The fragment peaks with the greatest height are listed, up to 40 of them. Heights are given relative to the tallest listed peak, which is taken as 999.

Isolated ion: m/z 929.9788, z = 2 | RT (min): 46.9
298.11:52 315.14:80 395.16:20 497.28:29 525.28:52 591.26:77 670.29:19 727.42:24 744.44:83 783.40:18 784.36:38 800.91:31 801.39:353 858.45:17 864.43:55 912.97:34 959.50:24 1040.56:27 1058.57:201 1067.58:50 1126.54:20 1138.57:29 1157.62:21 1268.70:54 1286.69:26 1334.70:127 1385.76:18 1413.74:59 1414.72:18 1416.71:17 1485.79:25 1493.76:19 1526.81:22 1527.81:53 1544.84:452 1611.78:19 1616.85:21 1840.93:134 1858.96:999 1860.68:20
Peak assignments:
ion	m/z
b2-NH3	298.11
b2	315.14
b3-NH3	395.16
a4	497.28
b4	525.28
y5	591.26
internal PLSEDQ	670.29
y7-H2O	783.40
y7-NH3	784.36
y7	801.39
b7	858.45
b15^2	864.43
b8	959.50
b9-H2O	1040.56
b9	1058.57
y10	1138.57
b11	1268.70
y12	1334.70
y14-H2O	1526.81
y14-NH3	1527.81
y14	1544.84
parent	1858.96
What it could be:
#1 WQPIPVHTVPLSEDQL (0.99)
Elemental formula: C86H131N21O25
Calculated mass: 1857.9625 Da
Share of listed intensity explained: 81%
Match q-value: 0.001
Source protein: Prostatic acid phosphatase (ACP3, P15309)
Residues: 138-153
Species: Homo sapiens
Observed mass: 1857.943 Da
Order not shown by the fragments: W1-Q2, P3-I4, P5-V6, P10-L11, S12-Q15

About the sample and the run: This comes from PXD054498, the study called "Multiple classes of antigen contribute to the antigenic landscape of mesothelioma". The sample comes from Homo sapiens. The sample: material: pleural effusion cells; clinical group: epithelioid malignant pleural mesothelioma; extract: HLA class I peptides (W6/32 immunoprecipitation). Digestion enzyme: none used. Acquisition instrument: Bruker Daltonics timsTOF series.